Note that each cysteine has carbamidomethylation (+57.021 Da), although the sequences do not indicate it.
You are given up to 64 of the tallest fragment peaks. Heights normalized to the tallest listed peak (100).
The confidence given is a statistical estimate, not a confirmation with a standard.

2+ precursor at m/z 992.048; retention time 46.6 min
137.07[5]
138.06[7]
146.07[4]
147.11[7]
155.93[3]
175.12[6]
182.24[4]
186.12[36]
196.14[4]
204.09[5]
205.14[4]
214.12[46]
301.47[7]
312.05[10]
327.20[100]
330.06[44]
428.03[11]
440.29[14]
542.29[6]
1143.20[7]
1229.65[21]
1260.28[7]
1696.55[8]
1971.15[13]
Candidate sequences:
1. NVIIVGGTPAVSSNTANQIK (0.90)
Modifications: none
Calculated monoisotopic mass: 1982.0797 Da
Explained intensity: 59%
Observed mass: 1982.081 Da
Order taken from the database: N1-V2, V5-T8, P9-I19
Peak identities: 147.11 y1+, 186.12 a2+, 214.12 b2+, 327.20 b3+, 440.29 b4+, 1229.65 y12+

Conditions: Sample details: organism: Bacillus sp. The digestion used trypsin.